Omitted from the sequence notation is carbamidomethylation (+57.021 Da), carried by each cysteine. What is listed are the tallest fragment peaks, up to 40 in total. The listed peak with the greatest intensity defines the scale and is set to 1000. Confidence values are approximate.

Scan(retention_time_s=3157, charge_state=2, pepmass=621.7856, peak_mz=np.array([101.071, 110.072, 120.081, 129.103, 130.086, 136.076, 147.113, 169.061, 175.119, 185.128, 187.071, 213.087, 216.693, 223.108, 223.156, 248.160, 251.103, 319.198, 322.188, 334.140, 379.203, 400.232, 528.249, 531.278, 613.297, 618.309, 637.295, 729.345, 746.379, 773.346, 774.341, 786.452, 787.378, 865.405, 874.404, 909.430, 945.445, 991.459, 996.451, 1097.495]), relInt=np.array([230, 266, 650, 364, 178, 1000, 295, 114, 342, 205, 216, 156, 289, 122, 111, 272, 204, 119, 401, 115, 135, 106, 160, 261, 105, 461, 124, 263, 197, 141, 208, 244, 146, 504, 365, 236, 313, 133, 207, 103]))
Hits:
- EGFYQSPDATK - 99%
PTMs: none
Chemical formula: C55H79N13O20
Calculated monoisotopic mass: 1241.5564 Da
Explained intensity: 49%
Bond coverage: 7 of 10
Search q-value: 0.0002
Source protein: Multiple epidermal growth factor-like domains protein 9 (MEGF9, Q9H1U4)
Residues: 334-344
Residues whose order the peaks leave open: E1-G2, Y4-Q5, P7-D8
Explained peaks: 136.08 -> Y immonium, 120.08 -> F immonium, 618.31 -> y6, 129.10 -> y1-18, 147.11 -> y1, 248.16 -> y2, 729.35 -> y7-17, 531.28 -> y5, 909.43 -> y8, 101.07 -> Q immonium, 187.07 -> b2, 130.09 -> y1-17, 213.09 -> int PD, 319.20 -> y3, 334.14 -> b3, 169.06 -> b2-18

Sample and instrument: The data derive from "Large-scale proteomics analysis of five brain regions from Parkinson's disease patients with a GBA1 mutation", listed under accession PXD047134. The analysed material came from Homo sapiens. Non-targeted proteomics of post-mortem brain tissue from Parkinson's disease patients with a GBA1 mutation, idiopathic Parkinson's disease patients and matched controls. The study asks how protein levels and pathways differ between these groups across five brain regions. Conditions of this sample: material: brain tissue; clinical group: idiopathic Parkinson's disease. Enzyme used for proteolysis: trypsin. For these measurements the instrument was Q Exactive HF and fragmentation was done by HCD.